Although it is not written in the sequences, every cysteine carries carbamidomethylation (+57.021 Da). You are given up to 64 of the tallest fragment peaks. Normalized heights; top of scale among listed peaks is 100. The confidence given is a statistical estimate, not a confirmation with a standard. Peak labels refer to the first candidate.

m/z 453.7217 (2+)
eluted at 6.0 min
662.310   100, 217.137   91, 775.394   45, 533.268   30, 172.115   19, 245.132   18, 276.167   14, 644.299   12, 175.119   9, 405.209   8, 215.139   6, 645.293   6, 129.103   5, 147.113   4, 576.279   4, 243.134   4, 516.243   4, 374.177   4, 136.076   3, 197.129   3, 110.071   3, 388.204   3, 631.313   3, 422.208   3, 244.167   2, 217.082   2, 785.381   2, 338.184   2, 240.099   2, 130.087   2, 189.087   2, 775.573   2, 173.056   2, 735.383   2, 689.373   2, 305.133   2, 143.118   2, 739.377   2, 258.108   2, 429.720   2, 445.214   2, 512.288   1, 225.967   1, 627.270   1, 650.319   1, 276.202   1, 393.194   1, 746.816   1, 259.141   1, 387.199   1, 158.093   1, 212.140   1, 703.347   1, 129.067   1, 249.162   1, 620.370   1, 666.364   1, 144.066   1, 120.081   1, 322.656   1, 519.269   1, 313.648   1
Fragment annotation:
y1-NH3+: 158.093
y1+: 175.119
int(LE-CO): 215.139
a2+: 217.137
int(EQ-H2O): 240.099
int(LE): 243.134
b2+: 245.132
int(EQ): 258.108
y2-NH3+: 259.141
y2+: 276.167
y5-H2O++: 322.656
b3+: 374.177
y3-H2O+: 387.199
y6++: 388.204
y3+: 405.209
y4-NH3+: 516.243
y4+: 533.268
y5-H2O+: 644.299
y5+: 662.310
y6+: 775.394
Candidate sequences:
  MLEQETR (high)
Modified residues: none | Monoisotopic mass: 905.4277 Da | Cleavages seen: 6 of 6 | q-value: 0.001 | Neutral mass: 905.429 Da

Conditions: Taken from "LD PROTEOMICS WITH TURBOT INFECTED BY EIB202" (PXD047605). Source species: Scophthalmus maximus. Sample conditions: material: liver lipid droplets; time: 48 hours post-injection; treatment: PBS injection (control). Digestion enzyme: trypsin. Recorded with HCD fragmentation (instrument: Q Exactive HF).